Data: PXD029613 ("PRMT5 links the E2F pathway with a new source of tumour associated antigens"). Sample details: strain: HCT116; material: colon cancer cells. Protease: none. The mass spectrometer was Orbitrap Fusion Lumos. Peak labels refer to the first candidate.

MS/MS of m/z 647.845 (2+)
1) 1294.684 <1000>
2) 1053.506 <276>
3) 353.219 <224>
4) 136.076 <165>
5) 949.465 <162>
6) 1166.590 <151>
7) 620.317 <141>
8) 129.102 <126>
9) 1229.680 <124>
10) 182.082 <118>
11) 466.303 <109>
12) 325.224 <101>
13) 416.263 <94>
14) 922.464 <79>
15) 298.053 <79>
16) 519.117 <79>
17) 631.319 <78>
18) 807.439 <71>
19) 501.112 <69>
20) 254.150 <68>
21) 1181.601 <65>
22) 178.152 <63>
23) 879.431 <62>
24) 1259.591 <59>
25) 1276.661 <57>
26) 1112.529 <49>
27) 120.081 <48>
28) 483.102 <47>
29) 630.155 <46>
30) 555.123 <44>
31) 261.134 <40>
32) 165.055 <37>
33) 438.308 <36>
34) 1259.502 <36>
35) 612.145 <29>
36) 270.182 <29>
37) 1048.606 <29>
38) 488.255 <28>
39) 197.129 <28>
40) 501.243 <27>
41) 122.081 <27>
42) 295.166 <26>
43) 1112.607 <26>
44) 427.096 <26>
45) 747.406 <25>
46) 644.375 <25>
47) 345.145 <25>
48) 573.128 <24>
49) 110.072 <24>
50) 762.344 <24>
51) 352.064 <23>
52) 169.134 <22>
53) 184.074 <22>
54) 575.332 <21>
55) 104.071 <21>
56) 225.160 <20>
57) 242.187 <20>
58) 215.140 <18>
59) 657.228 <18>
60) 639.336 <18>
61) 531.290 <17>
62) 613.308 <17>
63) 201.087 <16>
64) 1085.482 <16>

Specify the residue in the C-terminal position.
L/I, leucine or isoleucine.

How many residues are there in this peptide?
Number of residues: 10.

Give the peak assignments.
y3: 416.263
y4: 531.290
y5: 644.375
y6: 807.439
y7: 922.464
y8: 1053.506
y9: 1166.590
b2: 242.187
b4: 488.255
b7: 879.431
b2-NH3: 225.160
precursor-NH3++: 639.336
precursor: 1294.684
immonium Y: 136.076

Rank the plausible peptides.
KLMDYIDQRI
Match probability: 0.99
Other possibilities: -